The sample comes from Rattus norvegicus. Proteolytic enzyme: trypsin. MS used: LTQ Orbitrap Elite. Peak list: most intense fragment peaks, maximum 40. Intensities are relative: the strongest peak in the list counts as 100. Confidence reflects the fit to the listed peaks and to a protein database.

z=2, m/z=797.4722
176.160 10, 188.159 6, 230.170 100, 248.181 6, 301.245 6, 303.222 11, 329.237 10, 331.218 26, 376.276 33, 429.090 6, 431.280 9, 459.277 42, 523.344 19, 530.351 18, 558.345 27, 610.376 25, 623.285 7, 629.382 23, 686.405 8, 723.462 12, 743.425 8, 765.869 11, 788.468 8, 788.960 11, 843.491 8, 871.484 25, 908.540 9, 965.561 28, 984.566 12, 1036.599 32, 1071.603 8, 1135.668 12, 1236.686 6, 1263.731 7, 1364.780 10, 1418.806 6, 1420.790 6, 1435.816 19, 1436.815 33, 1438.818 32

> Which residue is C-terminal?
Lysine, i.e. K.

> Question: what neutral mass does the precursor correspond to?
A neutral mass of 1592.930 Da follows from (m/z − 1.00728) × 2.

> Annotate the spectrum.
376.276: y1 +K[+229.1629]
523.344: y2 +F
610.376: y3 +S
723.462: y4 +L
908.540: y6 +GQ
965.561: y7 +G
1036.599: y8 +A
1135.668: y9 +V
1263.731: y10 +Q
331.218: b1 +[+229.1629]-T
459.277: b2 +Q
558.345: b3 +V
629.382: b4 +A
686.405: b5 +G
743.425: b6 +G
871.484: b7 +Q
984.566: b8 +L
1071.603: b9 +S
303.222: a1
431.280: a2
530.351: a3
843.491: a7
788.468: precursor-H2O(2+)
788.960: precursor-NH3(2+)
230.170: whole tag

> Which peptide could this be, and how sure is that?
[+229.1629]-TQVAGGQLSFK[+229.1629]
How sure: very high, 99%